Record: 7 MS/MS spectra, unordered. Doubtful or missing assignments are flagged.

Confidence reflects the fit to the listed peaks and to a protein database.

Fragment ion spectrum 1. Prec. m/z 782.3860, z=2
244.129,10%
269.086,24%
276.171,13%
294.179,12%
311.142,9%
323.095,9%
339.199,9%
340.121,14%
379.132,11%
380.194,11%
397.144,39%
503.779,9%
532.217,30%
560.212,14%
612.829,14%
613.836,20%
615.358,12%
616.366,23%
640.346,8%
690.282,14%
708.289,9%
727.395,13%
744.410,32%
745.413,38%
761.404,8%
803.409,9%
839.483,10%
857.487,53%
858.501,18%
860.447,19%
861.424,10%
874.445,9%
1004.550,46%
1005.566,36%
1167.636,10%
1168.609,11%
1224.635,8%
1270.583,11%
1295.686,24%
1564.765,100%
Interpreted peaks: 294.18 is y(2); 615.36 is y(5); 744.41 is y(6); 857.49 is y(7); 1004.55 is y(8); 1167.64 is y(9); 1224.64 is y(10); 612.83 is y(10)^2+; 1295.69 is y(11); 269.09 is b(3); 340.12 is b(4); 397.14 is b(5); 560.21 is b(6); 1270.58 is b(12); 276.17 is y(2)-H2O; 839.48 is y(7)-H2O; 323.10 is b(4)-NH3; 379.13 is b(5)-H2O; 532.22 is a(6); 380.19 is int. LEH
Matches:
- NN[Ammonia-loss]GAGYFLEHLAFK (unlikely)
- N[Ammonia-loss]NGAGYFLEHLAFK (unlikely)

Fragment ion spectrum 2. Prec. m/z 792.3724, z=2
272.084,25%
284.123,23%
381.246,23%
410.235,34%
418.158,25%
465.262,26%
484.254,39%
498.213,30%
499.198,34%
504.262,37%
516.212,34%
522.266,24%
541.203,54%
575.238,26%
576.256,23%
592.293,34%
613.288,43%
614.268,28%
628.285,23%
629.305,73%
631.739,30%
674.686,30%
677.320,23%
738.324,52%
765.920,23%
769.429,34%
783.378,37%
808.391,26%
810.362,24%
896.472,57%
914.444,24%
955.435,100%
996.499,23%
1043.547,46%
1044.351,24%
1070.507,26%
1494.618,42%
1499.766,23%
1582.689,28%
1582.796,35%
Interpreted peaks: 541.20 is y(4); 955.44 is y(8); 629.31 is b(5); 783.38 is b(7); 896.47 is b(8); 1043.55 is b(9); 498.21 is b(4)-H2O; 499.20 is b(4)-NH3; 381.25 is int. LPGL; 738.32 is int. PGLFC[Carbamidomethyl]Y
Matches:
- QVC[Carbamidomethyl]QLPGLFC[Carbamidomethyl]YAQ (likely)

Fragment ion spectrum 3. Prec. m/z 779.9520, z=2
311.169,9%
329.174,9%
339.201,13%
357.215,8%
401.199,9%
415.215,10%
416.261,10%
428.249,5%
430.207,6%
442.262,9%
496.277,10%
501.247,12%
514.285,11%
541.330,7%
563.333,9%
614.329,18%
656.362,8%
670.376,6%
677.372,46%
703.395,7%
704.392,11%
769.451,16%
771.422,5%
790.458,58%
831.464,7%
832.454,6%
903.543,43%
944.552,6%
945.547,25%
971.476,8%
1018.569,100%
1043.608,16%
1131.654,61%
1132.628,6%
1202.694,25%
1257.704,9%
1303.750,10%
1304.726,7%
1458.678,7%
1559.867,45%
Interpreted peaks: 416.26 is y(4); 563.33 is y(5); 677.37 is y(6); 790.46 is y(7); 903.54 is y(8); 1018.57 is y(9); 1131.65 is y(10); 1202.69 is y(11); 1303.75 is y(12); 357.22 is b(4); 428.25 is b(5); 541.33 is b(6); 656.36 is b(7); 769.45 is b(8); 339.20 is b(4)-H2O
Matches:
- GVVTAIDLLNFVAAR (confident)
Formula: C71H119N19O20 | Organism: Mus musculus

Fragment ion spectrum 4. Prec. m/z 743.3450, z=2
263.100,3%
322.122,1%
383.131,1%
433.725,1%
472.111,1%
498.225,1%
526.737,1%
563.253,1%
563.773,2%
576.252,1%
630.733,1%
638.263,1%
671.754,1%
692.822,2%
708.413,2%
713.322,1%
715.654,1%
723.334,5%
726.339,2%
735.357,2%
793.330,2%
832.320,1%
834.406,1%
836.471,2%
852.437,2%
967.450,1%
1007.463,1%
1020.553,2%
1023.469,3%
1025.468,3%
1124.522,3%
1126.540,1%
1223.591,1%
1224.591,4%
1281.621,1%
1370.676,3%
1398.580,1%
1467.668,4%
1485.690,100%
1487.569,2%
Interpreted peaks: 576.25 is y(5); 723.33 is y(6); 1023.47 is y(9); 1124.52 is y(10); 1223.59 is y(11); 1370.68 is y(12); 263.10 is b(2); 1025.47 is b(9); 834.41 is y(7)-NH3; 1007.46 is b(9)-H2O; 1485.69 is prec
Matches:
- DFVTGDKFDENAK (probable)
Formula: C65H96N16O24 | Organism: Mus musculus

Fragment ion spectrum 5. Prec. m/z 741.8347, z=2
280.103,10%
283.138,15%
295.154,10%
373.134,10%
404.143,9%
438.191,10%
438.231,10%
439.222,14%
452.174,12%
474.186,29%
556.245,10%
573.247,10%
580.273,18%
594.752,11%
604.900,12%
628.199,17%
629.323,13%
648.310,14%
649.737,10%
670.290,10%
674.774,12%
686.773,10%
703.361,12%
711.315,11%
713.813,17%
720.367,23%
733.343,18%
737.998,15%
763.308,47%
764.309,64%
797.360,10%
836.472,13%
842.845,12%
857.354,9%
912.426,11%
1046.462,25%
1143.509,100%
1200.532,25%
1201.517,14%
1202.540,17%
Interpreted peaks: 763.31 is y(7); 1046.46 is y(10); 1143.51 is y(11); 1200.53 is y(12); 283.14 is b(3); 720.37 is b(8)
Matches:
- GPQGPP[Oxidation]GLP[Oxidation]GDDGMR (unlikely)
- GPQGPP[Oxidation]GLPGDDGM[Oxidation]R (unlikely)

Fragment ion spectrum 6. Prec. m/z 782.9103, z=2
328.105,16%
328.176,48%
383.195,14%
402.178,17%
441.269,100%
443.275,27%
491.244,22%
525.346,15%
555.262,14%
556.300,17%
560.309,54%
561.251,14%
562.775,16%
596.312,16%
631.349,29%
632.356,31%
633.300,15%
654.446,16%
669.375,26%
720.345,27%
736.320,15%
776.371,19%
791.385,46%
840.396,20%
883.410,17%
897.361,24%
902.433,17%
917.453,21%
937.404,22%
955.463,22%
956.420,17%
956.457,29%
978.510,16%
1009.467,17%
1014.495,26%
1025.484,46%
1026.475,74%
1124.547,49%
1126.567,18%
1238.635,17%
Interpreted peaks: 560.31 is y(5); 631.35 is y(6); 791.39 is y(7); 1025.48 is y(9); 1124.55 is y(10); 562.78 is y(10)^2+; 441.27 is b(4); 937.40 is y(8)-NH3; 402.18 is int. C[Carbamidomethyl]ALG
Matches:
- DIVLVAYC[Carbamidomethyl]ALGSQR (probable)
Formula: C68H113N19O21S | Organism: Mus musculus

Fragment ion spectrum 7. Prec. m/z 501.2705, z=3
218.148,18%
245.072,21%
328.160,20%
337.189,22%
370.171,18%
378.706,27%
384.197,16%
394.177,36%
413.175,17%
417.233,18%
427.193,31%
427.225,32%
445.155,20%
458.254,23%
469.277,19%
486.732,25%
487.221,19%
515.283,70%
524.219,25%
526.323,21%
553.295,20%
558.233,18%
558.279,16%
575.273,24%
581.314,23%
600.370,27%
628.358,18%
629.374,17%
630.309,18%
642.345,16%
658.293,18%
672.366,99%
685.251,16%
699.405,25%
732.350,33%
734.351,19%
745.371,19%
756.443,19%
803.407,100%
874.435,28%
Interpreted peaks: 218.15 is y(2); 672.37 is y(8); 803.41 is y(9); 874.44 is y(10); 458.25 is b(4); 515.28 is b(5); 628.36 is b(6); 699.41 is b(7); 600.37 is a(6)
Matches:
- KSEIGIAMGSGT[Dehydrated]AVAK (unlikely)
- KSEIGIAMGS[Dehydrated]GTAVAK (unlikely)

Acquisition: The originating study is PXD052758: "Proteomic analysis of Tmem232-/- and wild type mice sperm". Source species: Mus musculus. Digestion enzyme: trypsin. Data acquired on timsTOF Pro. Note that fragments of known charge are reported as if singly charged.